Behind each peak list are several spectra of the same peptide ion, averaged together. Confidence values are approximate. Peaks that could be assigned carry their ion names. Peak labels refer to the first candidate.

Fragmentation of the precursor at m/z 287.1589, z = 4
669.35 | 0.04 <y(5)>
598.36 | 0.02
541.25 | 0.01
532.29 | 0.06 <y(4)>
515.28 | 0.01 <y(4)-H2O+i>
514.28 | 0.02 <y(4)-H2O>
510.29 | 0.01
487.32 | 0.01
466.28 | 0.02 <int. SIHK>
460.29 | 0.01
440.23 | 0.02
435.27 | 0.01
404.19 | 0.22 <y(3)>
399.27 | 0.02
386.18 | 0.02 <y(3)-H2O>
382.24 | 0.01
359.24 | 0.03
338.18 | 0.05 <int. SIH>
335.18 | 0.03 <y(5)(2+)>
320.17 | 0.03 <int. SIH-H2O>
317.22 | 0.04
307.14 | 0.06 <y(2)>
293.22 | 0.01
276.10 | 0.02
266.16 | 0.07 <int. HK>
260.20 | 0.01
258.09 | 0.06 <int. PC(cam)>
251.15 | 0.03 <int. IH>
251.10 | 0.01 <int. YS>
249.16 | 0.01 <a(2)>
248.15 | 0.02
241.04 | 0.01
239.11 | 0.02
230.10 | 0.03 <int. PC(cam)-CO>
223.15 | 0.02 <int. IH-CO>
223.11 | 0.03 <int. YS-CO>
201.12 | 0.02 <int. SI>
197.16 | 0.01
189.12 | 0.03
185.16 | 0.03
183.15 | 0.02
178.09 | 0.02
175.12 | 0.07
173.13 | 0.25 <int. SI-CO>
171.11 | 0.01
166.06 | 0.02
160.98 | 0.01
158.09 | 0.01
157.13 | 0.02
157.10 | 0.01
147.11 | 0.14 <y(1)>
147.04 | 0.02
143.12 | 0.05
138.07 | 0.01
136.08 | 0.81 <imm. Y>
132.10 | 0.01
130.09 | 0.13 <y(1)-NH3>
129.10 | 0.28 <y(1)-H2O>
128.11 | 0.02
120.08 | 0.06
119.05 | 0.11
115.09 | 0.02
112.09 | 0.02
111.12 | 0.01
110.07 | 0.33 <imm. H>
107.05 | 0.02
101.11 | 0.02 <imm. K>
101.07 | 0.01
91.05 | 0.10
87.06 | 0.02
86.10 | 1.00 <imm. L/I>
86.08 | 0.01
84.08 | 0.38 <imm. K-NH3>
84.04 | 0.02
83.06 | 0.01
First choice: LYSIHKPC(cam)K 99%
Chemical formula: C52H84N14O13S | Theoretical neutral mass: 1144.6063 Da | Share of listed intensity explained: 79% | Species: Mus musculus | Order not fixed by the main ion series: L1-I4

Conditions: Sample from Mus musculus. Fragment ions were generated by HCD.